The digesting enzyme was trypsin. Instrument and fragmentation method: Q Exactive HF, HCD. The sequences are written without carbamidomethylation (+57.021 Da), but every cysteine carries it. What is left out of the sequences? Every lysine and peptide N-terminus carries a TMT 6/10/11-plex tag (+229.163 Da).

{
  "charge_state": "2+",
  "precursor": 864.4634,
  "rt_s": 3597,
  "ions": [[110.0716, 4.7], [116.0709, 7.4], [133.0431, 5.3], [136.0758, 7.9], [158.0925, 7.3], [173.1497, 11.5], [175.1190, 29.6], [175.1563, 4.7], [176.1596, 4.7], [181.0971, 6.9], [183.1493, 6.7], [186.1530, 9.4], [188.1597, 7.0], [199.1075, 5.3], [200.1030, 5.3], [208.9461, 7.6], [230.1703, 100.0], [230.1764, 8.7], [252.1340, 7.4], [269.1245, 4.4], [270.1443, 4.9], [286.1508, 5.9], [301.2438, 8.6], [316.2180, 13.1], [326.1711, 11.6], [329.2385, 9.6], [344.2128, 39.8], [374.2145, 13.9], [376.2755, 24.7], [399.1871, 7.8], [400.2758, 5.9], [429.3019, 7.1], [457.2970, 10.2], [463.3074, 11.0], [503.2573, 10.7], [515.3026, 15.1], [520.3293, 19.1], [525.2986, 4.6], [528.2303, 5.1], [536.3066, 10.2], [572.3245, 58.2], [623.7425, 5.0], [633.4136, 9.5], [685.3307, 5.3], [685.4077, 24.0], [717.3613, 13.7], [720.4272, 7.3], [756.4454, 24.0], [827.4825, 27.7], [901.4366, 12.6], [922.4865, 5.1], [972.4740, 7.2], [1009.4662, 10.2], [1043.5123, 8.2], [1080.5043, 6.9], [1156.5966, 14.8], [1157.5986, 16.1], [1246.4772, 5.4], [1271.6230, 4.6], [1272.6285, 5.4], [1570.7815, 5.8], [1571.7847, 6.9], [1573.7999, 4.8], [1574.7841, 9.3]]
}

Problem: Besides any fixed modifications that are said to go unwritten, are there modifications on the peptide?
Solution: No, nothing to report.

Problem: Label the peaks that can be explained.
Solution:
175.1190  y(1) +R
374.2145  y(3) +AQ
503.2573  y(4) +E
901.4366  y(8)
972.4740  y(9) +A
1043.5123  y(10) +A
1156.5966  y(11) +L
1271.6230  y(12) +D
344.2128  b(1) +N
457.2970  b(2) +L
572.3245  b(3) +D
685.4077  b(4) +L
756.4454  b(5) +A
827.4825  b(6) +A
158.0925  y(1)-NH3
286.1508  y(2)-NH3
685.3307  y(6)-H2O
316.2180  a(1)
429.3019  a(2)
181.0971  PT-H2O internal
199.1075  PT internal
200.1030  AQ internal
252.1340  APT-H2O internal
270.1443  APT internal
399.1871  PTAE internal
528.2303  PTAEE internal
230.1703  intact tag
1157.5986  y(11) iso1
1272.6285  y(12) iso1

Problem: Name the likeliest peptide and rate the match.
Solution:
#1 NLDLAAPTAEEAQR (confidence 99%)
Apparently also in the isolation window: HTGCCGDNDPIDVCEIGSK [z=3] - y(1) 376.2755, y(2) 463.3074, y(3) 520.3293, b(3) 525.2986, y(4) 633.4136, y(6) 922.4865, b(9) 1246.4772